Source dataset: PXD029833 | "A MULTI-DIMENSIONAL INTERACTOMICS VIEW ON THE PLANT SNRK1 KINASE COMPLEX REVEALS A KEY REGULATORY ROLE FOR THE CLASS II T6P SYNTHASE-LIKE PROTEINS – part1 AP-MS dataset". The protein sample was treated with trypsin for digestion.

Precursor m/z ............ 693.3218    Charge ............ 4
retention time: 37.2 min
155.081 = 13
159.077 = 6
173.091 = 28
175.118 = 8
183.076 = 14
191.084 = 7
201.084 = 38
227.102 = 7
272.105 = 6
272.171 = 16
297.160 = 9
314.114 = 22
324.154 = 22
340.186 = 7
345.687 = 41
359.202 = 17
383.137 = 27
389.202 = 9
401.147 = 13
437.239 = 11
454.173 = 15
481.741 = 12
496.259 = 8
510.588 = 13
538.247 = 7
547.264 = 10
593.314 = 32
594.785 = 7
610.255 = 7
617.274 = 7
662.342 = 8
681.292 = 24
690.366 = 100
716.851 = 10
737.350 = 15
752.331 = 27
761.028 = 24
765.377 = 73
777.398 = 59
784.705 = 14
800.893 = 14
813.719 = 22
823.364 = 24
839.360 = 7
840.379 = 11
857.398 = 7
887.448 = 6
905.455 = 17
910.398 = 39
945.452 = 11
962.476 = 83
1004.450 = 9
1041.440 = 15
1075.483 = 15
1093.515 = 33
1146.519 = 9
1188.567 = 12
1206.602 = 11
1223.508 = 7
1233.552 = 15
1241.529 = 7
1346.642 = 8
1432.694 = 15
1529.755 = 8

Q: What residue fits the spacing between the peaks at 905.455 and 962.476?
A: The spacing comes out at 57.021. That corresponds to glycine (G), residue mass 57.021.

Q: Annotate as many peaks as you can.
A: 175.12 is y1, 272.17 is y2, 359.20 is y3, 496.26 is y4, 593.31 is y5, 297.16 is y5^2, 690.37 is y6, 345.69 is y6^2, 777.40 is y7, 389.20 is y7^2, 905.46 is y8, 962.48 is y9, 481.74 is y9^2, 1093.52 is y10, 547.26 is y10^2, 1206.60 is y11, 1432.69 is y13, 716.85 is y13^2, 1529.76 is y14, 765.38 is y14^2, 510.59 is y14^3, 800.89 is y15^2, 737.35 is y21^3, 761.03 is y22^3, 784.71 is y23^3, 813.72 is y24^3, 857.40 is y25^3, 201.08 is b2, 887.45 is y8-H2O, 945.45 is y9-NH3, 183.08 is b2-H2O, 314.11 is b3-H2O, 401.15 is b4-H2O, 1223.51 is b13-H2O, 173.09 is a2, 159.08 is int SA, 227.10 is int PE, 324.15 is int PPE, 340.19 is int PEL, 437.24 is int PPEL

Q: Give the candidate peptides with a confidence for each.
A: EAMSAASDGNHVAPPELMGQSPPHSPR (confidence 99%)

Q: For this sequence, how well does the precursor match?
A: Theory gives m/z 693.3223; the error is then -0.6 ppm.

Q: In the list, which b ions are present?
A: b2.

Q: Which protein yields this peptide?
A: SNF1-related protein kinase regulatory subunit beta-2 (KINB2, Q9SCY5), residues 29 to 55 (shared; other genes: 2).